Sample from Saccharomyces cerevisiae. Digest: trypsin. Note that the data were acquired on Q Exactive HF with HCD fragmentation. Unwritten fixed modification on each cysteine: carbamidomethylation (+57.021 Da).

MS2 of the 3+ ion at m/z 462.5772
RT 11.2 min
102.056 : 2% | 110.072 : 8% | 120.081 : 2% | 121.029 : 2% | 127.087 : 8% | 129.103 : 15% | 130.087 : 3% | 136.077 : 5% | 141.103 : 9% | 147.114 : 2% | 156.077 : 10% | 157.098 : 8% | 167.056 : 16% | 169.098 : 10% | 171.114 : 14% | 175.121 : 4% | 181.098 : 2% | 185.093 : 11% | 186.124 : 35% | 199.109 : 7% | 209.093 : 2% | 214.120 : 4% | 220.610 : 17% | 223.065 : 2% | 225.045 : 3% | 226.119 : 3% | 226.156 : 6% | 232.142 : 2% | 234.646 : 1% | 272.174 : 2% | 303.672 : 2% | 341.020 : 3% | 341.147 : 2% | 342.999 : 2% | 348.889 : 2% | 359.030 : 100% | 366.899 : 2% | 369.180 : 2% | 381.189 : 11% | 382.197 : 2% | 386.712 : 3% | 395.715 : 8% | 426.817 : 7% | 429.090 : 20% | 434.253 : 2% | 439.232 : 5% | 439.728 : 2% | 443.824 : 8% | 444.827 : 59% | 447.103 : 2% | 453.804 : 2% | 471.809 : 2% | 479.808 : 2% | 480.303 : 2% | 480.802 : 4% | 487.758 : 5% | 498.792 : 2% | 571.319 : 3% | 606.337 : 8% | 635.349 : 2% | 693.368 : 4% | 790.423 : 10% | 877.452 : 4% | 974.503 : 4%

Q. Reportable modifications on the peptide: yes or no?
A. None to report.

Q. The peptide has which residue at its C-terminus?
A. H, histidine.

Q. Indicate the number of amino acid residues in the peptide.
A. Number of residues: 13.

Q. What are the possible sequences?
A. NVPTPSPSPKPQH [firm, 99%]

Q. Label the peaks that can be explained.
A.
| m/z | ion |
|---|---|
| 156.077 | y1 |
| 381.189 | y3 |
| 606.337 | y5 |
| 303.672 | y5++ |
| 790.423 | y7 |
| 395.715 | y7++ |
| 439.232 | y8++ |
| 974.503 | y9 |
| 487.758 | y9++ |
| 214.120 | b2 |
| 877.452 | b9 |
| 386.712 | y7-H2O++ |
| 186.124 | a2 |
| 693.368 | p++ |
| 369.180 | PSPS internal |
| 635.349 | PSPKPQ internal |
| 110.072 | imm. H |

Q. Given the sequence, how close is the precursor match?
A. Theoretical m/z 462.5772; mass error -0.1 ppm.